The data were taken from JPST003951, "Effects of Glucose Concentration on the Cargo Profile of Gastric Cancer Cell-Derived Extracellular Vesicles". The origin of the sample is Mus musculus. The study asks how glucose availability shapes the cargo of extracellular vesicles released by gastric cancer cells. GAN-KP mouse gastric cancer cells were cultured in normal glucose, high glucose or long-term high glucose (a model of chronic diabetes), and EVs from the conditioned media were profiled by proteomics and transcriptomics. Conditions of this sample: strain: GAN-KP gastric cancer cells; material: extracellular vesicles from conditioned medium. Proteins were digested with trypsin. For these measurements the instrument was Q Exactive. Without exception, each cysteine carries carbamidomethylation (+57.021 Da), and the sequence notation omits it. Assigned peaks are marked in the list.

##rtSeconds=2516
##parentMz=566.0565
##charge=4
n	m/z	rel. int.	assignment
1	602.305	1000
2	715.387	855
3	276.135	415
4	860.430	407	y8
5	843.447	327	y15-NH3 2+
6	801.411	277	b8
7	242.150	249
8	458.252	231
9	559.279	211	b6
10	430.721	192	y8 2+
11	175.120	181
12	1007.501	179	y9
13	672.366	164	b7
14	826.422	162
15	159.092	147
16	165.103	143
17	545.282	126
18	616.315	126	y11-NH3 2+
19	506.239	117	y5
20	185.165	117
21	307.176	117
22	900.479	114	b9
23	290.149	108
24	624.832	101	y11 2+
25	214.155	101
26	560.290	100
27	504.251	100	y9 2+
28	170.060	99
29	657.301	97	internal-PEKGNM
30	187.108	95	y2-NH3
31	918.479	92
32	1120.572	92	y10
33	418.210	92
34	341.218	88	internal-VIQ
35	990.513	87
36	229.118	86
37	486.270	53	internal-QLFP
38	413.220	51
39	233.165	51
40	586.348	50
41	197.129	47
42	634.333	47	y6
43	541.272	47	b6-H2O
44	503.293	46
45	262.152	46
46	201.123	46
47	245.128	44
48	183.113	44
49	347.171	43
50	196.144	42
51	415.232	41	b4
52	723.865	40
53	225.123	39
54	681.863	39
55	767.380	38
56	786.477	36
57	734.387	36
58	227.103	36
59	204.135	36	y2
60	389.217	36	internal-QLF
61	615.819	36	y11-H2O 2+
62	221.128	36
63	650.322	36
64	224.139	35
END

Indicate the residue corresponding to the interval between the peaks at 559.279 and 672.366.
It works out to 113.087, which fits leucine or isoleucine (L/I) (residue mass 113.084).

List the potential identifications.
KSQASGIEVIQLFPEKGNMGK (0.99)

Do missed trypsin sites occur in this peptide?
The number of missed sites is 2: after K1 and K16.